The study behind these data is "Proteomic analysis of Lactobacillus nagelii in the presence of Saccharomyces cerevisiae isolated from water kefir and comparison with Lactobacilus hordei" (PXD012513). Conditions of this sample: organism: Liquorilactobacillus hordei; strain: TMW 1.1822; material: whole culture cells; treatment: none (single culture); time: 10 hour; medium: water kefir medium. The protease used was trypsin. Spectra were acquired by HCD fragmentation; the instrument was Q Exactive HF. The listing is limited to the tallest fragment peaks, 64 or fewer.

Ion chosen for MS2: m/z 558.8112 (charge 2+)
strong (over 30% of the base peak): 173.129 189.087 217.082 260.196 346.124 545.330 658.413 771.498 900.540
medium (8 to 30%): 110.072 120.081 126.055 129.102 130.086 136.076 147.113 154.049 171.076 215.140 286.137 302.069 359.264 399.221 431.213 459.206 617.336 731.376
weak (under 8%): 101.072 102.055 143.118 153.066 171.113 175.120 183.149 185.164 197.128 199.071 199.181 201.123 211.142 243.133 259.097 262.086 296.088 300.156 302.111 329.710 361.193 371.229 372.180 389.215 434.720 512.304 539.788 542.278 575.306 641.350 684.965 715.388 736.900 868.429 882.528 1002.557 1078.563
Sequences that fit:
  SEEIIGEVIK (prob. 99%)
Mods: none | Calculated mass: 1115.6074 Da | Backbone bonds with an ion: 7 of 9 | Source protein: Oxidoreductase (BSQ49_00865, A0A3Q8CJH6) | Taxon: Liquorilactobacillus hordei | Measured neutral mass: 1115.608 Da
Annotation: 217.082 is b2, 346.124 is b3, 189.087 is a2, 658.413 is y6, 545.330 is y5, 900.540 is y8, 771.498 is y7, 260.196 is y2, 147.113 is y1, 129.102 is y1-H2O, 399.221 is internal IGEV, 459.206 is b4, 286.137 is internal GEV, 130.086 is y1-NH3, 359.264 is y3, 215.140 is internal EI-CO, 431.213 is a4, 882.528 is y8-H2O, 300.156 is internal IGE, 243.133 is internal EI, 171.113 is internal IG, 102.055 is imm E, 199.071 is b2-H2O, 329.710 is y6^2+, 143.118 is internal IG-CO